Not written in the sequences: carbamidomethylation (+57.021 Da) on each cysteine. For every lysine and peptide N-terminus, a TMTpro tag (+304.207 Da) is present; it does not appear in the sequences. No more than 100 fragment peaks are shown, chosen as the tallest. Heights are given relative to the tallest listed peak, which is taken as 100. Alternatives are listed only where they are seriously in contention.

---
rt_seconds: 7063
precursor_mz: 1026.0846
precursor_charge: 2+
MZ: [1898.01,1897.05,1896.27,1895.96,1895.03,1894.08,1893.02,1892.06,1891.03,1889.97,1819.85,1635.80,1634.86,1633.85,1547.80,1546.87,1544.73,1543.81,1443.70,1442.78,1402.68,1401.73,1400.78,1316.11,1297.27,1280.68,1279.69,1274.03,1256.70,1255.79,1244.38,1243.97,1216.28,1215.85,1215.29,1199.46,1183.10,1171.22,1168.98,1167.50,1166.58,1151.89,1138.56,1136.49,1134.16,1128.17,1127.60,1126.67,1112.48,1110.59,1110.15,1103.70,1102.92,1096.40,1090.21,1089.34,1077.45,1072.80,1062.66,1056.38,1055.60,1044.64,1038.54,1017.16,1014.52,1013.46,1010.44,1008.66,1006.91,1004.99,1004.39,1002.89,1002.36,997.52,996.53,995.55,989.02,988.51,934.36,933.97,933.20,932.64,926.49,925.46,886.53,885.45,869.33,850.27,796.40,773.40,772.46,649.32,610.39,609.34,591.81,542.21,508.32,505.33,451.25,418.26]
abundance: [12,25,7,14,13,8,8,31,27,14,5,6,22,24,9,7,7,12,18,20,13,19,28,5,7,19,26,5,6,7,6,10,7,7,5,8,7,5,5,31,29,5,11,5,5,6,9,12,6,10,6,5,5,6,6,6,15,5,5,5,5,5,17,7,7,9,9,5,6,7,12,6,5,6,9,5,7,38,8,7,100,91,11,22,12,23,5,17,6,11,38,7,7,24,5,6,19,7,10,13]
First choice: ISGSFELQLYTGK, near certain, 99%
PTMs: only the fixed ones | Molecular formula: C82[13C]14H153N17[15N]4O27 | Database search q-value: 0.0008 | Order not fixed by the main ion series: G3-S4
Identified fragments: b1 = 418.26, y1 = 451.25, b2 = 505.33, y2 = 508.32, y3 = 609.34, y3+i = 610.39, b4 = 649.32, y4 = 772.46, y4+i = 773.40, b5 = 796.40, y5 = 885.45, y5+i = 886.53, b6 = 925.46, b6+i = 926.49, y6-H2O = 995.55, y6-NH3 = 996.53, y6-NH3+i = 997.52, y6 = 1013.46, y6+i = 1014.52, precursor-H2O(2+) = 1017.16, b7 = 1038.54, y7 = 1126.67, y7+i = 1127.60, b8 = 1166.58, y8 = 1255.79, y8+i = 1256.70, b9 = 1279.69, b9+i = 1280.68, b10 = 1442.78, b10+i = 1443.70, b11 = 1543.81, b11+i = 1544.73, y11 = 1546.87, y12 = 1633.85, y12+i = 1634.86

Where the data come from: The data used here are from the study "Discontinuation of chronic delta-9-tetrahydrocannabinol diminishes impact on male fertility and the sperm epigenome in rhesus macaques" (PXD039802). In terms of species, the sample is from Macaca mulatta. Recorded for this sample: run type: fraction series; material: seminal fluid; mixed conditions: pre-THC, moderate THC, heavy THC and post-discontinuation samples plus pooled reference. The digestion used trypsin. Which instrument? Orbitrap Fusion. Fragment tolerance: 0.5 m/z.